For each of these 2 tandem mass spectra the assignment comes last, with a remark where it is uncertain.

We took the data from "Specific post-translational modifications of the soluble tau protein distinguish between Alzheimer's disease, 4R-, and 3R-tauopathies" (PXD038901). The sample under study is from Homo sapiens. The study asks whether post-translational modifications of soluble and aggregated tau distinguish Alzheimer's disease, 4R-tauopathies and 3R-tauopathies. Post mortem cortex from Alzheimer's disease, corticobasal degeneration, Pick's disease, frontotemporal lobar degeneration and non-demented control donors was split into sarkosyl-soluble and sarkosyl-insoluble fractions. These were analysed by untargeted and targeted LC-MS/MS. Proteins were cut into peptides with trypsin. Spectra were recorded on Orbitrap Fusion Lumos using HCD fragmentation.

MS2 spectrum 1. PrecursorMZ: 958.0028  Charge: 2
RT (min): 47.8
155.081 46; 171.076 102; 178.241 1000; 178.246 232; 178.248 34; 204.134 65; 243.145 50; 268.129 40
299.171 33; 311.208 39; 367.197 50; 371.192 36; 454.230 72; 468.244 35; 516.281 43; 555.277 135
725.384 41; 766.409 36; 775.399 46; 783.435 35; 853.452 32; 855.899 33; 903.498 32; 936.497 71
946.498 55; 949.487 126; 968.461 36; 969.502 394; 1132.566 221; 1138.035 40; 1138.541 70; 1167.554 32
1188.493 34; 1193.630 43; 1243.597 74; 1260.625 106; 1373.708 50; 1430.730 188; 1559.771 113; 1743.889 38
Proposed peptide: (carb)-KALEGLQYPFAVTSYGK
Confidence in the match: 0.85
Mods: carbamylation on the N-terminus
Theoretical neutral mass: 1913.9887 Da
Precursor mass error: +1.2 ppm
Bond coverage: 13 of 16
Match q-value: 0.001
Interpreted peaks: 204.134 y2; 367.197 y3; 454.230 y4; 555.277 y5; 725.384 y7; 969.502 y9; 1132.566 y10; 1260.625 y11; 1373.708 y12; 1430.730 y13; 1559.771 y14; 1743.889 y16; 243.145 b2; 783.435 b7; 946.498 b8; 1243.597 y11-NH3; 468.244 b4-NH3; 766.409 b7-NH3; 949.487 parent-NH3 2+; 299.171 int GLQ; 371.192 int ALEG; 516.281 int PFAVT

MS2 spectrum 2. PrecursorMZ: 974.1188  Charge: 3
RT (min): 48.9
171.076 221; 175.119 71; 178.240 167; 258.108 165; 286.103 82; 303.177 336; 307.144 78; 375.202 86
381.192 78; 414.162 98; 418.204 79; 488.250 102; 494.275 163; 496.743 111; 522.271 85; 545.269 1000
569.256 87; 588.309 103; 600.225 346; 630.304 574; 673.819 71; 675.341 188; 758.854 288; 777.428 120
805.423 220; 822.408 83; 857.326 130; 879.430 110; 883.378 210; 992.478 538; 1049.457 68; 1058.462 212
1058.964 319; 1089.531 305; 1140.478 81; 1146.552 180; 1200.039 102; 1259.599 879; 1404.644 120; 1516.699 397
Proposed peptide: GFIGFP(ox)GLP(ox)GDQGEP(ox)GSP(ox)GPP(ox)GFSGIDGAR
Confidence in the match: 0.70
Interpreted peaks: 175.119 y1; 303.177 y3; 418.204 y4; 588.309 y6; 675.341 y7; 822.408 y8; 879.430 y9; 992.478 y10; 496.743 y10 2+; 1089.531 y11; 545.269 y11 2+; 1146.552 y12; 1259.599 y13; 630.304 y13 2+; 673.819 y14 2+; 1516.699 y16; 758.854 y16 2+; 1058.462 y22 2+; 1200.039 y25 2+; 375.202 b4; 522.271 b5; 805.423 b8; 1404.644 b14; 1049.457 y22-H2O 2+; 494.275 a5; 777.428 a8; 171.076 int P(ox)G; 258.108 int P(ox)GS; 286.103 int P(ox)GD; 414.162 int P(ox)GDQ; 569.256 int P(ox)GLP(ox)GD; 600.225 int P(ox)GDQGE; 1058.964 y22 2+ isotope